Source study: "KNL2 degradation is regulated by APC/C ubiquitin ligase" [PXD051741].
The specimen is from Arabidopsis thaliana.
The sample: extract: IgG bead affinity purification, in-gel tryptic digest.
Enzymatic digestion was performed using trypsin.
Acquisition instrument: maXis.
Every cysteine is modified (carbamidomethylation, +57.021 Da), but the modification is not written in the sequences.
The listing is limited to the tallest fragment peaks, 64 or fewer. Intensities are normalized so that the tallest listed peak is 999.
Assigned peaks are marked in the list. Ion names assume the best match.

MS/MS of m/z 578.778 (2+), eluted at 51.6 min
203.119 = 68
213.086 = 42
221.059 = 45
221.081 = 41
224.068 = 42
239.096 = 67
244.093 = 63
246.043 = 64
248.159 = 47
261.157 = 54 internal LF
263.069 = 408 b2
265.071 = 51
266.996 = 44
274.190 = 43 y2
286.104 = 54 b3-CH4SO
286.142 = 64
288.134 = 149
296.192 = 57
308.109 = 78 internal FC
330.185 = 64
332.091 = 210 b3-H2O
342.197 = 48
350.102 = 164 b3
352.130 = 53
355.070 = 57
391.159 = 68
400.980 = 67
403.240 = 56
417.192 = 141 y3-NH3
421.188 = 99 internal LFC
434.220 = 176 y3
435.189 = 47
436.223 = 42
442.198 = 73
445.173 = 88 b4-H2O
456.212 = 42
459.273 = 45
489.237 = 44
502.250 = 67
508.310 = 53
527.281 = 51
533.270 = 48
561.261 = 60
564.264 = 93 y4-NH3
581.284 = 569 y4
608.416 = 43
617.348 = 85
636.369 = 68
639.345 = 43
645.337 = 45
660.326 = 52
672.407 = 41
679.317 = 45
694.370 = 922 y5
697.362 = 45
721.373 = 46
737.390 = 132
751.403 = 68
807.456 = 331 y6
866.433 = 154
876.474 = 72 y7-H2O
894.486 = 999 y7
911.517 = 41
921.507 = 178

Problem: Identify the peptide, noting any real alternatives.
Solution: DM[+15.9949]SLLFCVR
ID confidence: 0.99
Also possible: none

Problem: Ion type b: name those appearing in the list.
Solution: b2 and b3.

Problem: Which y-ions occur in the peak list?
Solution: y2, y3, y4, y5, y6 and y7.